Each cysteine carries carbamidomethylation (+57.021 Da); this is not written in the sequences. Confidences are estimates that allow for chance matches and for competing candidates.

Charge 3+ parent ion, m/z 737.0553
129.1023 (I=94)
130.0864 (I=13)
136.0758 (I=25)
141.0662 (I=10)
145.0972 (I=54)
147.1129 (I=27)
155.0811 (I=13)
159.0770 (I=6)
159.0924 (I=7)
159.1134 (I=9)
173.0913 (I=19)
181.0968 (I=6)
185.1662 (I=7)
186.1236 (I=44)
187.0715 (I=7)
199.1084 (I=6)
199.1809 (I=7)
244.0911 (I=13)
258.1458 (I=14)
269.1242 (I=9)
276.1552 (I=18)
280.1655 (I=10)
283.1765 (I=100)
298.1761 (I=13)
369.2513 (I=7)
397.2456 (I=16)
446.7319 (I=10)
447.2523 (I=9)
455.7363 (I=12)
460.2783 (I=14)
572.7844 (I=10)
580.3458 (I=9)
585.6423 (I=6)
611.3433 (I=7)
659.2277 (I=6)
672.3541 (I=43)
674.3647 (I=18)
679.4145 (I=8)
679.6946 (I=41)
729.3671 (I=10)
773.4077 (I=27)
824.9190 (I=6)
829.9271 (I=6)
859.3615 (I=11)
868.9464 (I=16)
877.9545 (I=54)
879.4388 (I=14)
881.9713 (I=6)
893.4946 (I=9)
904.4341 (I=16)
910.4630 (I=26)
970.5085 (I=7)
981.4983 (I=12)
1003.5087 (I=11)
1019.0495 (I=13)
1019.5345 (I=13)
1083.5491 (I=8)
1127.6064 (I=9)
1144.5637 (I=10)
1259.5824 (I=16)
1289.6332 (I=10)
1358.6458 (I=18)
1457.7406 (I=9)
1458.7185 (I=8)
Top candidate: TAPGKPTVVVDYAHTPDALEK
Probability: 0.99
Not ruled out: nothing close
Molecular formula: C99H157N25O32 | Error: +0.6 ppm | Intensity explained: 78% | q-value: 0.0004 | Precursor neutral mass: 2208.144 Da | Cleavage: one end was not made by the enzyme | Residues the ladder does not order: T1-A2, G4-K5, P6-V8, P16-D17, A18-L19
Peaks accounted for:
129.1023,y1-H2O
130.0864,y1-NH3
136.0758,imm(Y)
145.0972,a2
147.1129,y1
155.0811,b2-H2O
159.0770,int(DA-CO)
173.0913,b2
181.0968,int(PT-H2O)
186.1236,int(GK)
187.0715,int(DA)
199.1084,int(PT)
258.1458,y2-H2O
276.1552,y2
280.1655,int(PTV-H2O)
283.1765,int(PGK)
298.1761,int(PTV)
397.2456,int(PTVV)
446.7319,y8-H2O++
455.7363,y8++
460.2783,y4
572.7844,y10++
580.3458,int(PGKPTV)
611.3433,int(PTVVVD)
672.3541,y6
679.6946,y19+++
729.3671,y13++
773.4077,y7
868.9464,y16-H2O++
877.9545,y16++
910.4630,y8
970.5085,y18++
981.4983,y9
1019.0495,y19++
1144.5637,y10
1259.5824,y11
1358.6458,y12
1457.7406,y13

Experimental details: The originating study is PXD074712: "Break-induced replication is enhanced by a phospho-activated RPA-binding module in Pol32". Species in the dataset: Escherichia coli and Saccharomyces cerevisiae. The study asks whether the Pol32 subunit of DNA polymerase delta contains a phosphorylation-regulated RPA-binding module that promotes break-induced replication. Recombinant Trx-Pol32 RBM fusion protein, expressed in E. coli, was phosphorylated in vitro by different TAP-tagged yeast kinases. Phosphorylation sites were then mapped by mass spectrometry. Recorded for this sample: material: recombinant Trx-Pol32 RBM (aa 248-264) fusion protein expressed in E. coli; treatment: in vitro kinase reaction with TAP-tagged Cdc5. The proteins were cleaved with trypsin. Note that the data were acquired on Orbitrap Exploris 480 with HCD fragmentation.